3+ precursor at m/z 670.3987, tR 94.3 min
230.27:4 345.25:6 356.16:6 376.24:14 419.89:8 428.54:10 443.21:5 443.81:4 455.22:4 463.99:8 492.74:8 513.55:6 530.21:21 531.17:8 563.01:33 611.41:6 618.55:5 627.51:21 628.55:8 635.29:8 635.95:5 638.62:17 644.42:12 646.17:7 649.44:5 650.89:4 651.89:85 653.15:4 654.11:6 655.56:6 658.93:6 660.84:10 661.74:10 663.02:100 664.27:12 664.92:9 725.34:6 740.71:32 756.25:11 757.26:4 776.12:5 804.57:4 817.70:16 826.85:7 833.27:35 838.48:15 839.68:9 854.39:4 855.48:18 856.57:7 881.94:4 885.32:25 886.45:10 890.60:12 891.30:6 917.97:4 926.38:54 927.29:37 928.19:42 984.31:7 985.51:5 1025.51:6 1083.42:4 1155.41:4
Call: (+229.16)-DGGAPEEVVAPLLRK(+229.16), probability 0.99
Cleavages seen: 10 of 14 | Protein's organism: Mus musculus | Residues the ladder does not order: P5-E6, P11-R14
Marked peaks: y6 926.38, y6 isotope 927.29, y14 2+ 833.27, y8 2+ 563.01, y11 2+ 740.71, b7 885.32, y9 2+ 627.51, b4 530.21, y5 855.48, b14 2+ 817.70, y5-NH3 838.48, y1 376.24, b6 756.25, y5 2+ 428.54, b7 isotope 886.45, y6 2+ 463.99, b4 isotope 531.17, b8 2+ 492.74, y5 isotope 856.57, b8 984.31, b1 345.25, y7 1025.51, b7 2+ 443.21, b8 isotope 985.51, y12 2+ 776.12, y13 2+ 804.57, b6 isotope 757.26, b9 1083.42

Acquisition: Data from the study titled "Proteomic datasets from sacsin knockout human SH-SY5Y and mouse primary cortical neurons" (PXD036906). The sample is from Mus musculus. Enzyme: trypsin. The method of fragmentation was CID. Fragment tolerance: 0.5 m/z.